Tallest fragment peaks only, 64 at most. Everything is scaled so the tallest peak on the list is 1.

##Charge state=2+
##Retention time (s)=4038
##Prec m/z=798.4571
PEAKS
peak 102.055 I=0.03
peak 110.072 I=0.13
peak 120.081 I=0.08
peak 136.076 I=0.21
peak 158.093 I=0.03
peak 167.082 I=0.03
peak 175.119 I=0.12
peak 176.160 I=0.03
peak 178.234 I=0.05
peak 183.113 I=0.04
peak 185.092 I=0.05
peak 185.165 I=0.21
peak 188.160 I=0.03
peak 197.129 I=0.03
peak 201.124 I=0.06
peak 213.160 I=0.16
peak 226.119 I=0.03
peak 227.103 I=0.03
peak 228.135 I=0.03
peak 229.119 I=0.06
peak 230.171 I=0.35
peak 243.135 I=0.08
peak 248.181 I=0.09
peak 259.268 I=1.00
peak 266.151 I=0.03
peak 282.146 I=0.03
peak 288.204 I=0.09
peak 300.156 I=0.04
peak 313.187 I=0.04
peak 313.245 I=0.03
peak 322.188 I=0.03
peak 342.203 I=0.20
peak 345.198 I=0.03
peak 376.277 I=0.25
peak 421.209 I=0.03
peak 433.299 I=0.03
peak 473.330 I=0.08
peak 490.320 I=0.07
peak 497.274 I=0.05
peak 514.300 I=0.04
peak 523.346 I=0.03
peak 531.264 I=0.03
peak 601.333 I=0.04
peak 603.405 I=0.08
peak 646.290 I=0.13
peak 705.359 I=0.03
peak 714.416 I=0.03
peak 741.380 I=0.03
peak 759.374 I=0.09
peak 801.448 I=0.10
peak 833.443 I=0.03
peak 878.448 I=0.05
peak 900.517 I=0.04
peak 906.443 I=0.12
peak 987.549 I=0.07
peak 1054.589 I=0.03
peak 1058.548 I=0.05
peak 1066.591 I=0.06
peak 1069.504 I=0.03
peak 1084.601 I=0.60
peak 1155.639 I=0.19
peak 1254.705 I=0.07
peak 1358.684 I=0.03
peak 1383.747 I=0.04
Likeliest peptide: VIEVAPSVSLSPELR, 99%
PTMs: none
Formula: C71H122N18O23
Calculated mass: 1594.8930 Da
Precursor mass error: +4.1 ppm
Explained intensity: 38%
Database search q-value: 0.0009
Source protein: Pyruvate carboxylase (pyc, Q9KWU4)
Residues: 243-257
Neutral mass: 1594.900 Da
Order not shown by the fragments: V1-I2, P12-E13
Fragment annotation: {"175.119": "y1", "288.204": "y2", "514.300": "y4", "601.333": "y5", "714.416": "y6", "801.448": "y7", "900.517": "y8", "987.549": "y9", "1084.601": "y10", "1155.639": "y11", "1254.705": "y12", "1383.747": "y13", "213.160": "b2", "342.203": "b3", "158.093": "y1-NH3", "497.274": "y4-NH3", "1066.591": "y10-H2O", "185.165": "a2", "282.146": "internal EVA-H2O", "300.156": "internal EVA", "102.055": "imm(E)"}

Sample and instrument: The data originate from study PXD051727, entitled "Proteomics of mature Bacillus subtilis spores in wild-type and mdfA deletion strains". Species sampled: Bacillus subtilis PY79. Recorded for this sample: strain: PY79; material: mature spores; extract: high pH reversed-phase peptide fraction; fraction: 2. The proteins had been digested by trypsin. Mass spectrometer used: Orbitrap Fusion.